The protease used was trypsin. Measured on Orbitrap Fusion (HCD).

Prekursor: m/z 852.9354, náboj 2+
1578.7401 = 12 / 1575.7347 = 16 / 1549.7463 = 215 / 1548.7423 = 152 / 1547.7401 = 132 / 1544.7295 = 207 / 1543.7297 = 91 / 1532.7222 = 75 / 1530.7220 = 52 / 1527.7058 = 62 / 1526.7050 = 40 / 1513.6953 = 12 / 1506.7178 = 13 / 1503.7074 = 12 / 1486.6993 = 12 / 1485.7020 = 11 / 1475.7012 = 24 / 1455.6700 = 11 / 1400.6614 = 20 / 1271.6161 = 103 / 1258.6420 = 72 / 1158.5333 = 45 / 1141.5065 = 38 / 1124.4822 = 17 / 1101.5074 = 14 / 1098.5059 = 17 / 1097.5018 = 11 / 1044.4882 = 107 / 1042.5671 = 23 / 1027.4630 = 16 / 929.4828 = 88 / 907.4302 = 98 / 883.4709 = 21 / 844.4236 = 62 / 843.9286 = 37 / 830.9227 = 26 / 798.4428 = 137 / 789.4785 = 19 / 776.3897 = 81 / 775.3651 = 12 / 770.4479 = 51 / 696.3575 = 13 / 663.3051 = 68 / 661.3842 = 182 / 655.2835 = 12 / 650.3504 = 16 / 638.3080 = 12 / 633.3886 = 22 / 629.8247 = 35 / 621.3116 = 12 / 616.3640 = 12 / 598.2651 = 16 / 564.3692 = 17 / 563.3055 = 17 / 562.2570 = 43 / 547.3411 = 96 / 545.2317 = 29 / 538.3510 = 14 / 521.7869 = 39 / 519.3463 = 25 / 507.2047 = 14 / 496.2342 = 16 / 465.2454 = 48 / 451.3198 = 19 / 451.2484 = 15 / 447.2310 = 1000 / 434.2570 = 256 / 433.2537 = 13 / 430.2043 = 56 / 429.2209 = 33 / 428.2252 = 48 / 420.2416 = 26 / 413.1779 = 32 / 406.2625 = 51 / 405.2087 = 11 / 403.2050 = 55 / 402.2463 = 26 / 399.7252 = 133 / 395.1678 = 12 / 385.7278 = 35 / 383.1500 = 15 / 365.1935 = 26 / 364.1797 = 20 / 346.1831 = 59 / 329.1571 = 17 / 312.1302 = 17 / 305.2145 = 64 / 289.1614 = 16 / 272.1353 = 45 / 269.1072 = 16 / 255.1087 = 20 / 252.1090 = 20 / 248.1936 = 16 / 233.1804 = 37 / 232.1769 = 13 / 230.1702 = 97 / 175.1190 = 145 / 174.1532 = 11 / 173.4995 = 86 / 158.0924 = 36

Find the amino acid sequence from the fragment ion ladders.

For precursor m/z 852.9354 and charge 2+: neutral mass 1703.856 Da.

For the y series, read from the C-terminus and start from water plus a proton (19.018):
y1 175.1190: +156.1012 = R
y2 289.1614: +114.0424 = N
y3 346.1831: +57.0217 = G
y4 447.2310: +101.0479 = T
y5 562.2570: +115.0260 = D
y6 663.3051: +101.0481 = T
y7 776.3897: +113.0846 = L/I
y8 907.4302: +131.0405 = M
y9 1044.4882: +137.0580 = H
y10 1158.5333: +114.0451 = N
y11 1271.6161: +113.0828 = L/I
From the last y ion to the intact peptide (MH+): 433.25 = E with the terminal +304.21

Series: b; read from: N-terminus; start: a proton (1.007):
b1 434.2570: +433.2497 = E with the terminal +304.21
b2 547.3411: +113.0841 = L/I
b3 661.3842: +114.0431 = N
b4 798.4428: +137.0586 = H
b5 929.4828: +131.0400 = M
b6 1042.5671: +113.0843 = L/I
b8 1258.6420: +216.0749 = perhaps D + T, or E + S (order unknown)

Matched peptide: (+304.21)-ELNHMLTDTGNR. Calculated mass: 1703.859 Da. The mass differences alone cannot distinguish L from I.

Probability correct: 99%
Fragment ions: 175.1190 is y1; 289.1614 is y2; 346.1831 is y3; 447.2310 is y4; 562.2570 is y5; 663.3051 is y6; 776.3897 is y7; 907.4302 is y8; 1044.4882 is y9; 1158.5333 is y10; 1271.6161 is y11; 434.2570 is b1; 547.3411 is b2; 661.3842 is b3; 798.4428 is b4; 929.4828 is b5; 1042.5671 is b6; 521.7869 is b6++; 1258.6420 is b8; 629.8247 is b8++; 158.0924 is y1-NH3; 272.1353 is y2-NH3; 329.1571 is y3-NH3; 429.2209 is y4-H2O; 430.2043 is y4-NH3; 545.2317 is y5-NH3; 1027.4630 is y9-NH3; 1141.5065 is y10-NH3; 563.3055 is b7-H2O++; 621.3116 is b8-NH3++; 406.2625 is a1; 519.3463 is a2; 633.3886 is a3; 770.4479 is a4; 843.9286 is precursor-H2O++; 844.4236 is precursor-NH3++; 252.1090 is NH internal; 269.1072 is HM internal; 365.1935 is LNH internal; 383.1500 is NHM internal; 496.2342 is LNHM internal; 305.2145 is intact tag